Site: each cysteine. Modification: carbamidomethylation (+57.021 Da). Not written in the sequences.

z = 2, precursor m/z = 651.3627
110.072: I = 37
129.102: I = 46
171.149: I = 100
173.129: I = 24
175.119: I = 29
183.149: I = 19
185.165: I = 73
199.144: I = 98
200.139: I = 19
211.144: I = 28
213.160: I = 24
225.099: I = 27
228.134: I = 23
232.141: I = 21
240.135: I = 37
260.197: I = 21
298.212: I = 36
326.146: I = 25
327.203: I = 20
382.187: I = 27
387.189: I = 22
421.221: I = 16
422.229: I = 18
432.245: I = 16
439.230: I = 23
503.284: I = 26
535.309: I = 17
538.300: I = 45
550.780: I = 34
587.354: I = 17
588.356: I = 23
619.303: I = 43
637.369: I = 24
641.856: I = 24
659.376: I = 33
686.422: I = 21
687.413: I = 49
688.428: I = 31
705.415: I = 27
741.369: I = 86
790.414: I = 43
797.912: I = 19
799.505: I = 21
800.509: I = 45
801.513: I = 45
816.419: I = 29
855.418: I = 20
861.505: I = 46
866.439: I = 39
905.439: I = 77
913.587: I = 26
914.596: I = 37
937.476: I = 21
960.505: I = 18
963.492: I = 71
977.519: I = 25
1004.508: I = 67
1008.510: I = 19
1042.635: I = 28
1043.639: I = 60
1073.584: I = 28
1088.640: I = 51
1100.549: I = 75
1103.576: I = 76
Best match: VVVVDMGVAGDLK
P(correct): 99%
Other possibilities: none in contention
Molecular formula: C57H100N14O18S | Mass error: +3.7 ppm | Matched intensity: 29% | Measured neutral mass: 1300.711 Da
Peak annotations:
ion	m/z
y2	260.197
y4	432.245
y5	503.284
y7	659.376
y8	790.414
y9	905.439
y10	1004.508
y11	1103.576
b2	199.144
b3	298.212
y1-H2O	129.102
a2	171.149
internal-GVA	228.134
Another precursor seems to contribute: EKEIIVLLEGR (2+, m/z 649.89): y1 175.119, y2 232.141, b3 387.189, y5 587.354, y6 686.422, y7 799.505

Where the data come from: Sample origin: Moorella thermoacetica ATCC 39073. Conditions of this sample: strain: ATCC 39073. The protease used was trypsin. Instrument: Orbitrap Fusion Lumos (fragmentation by HCD).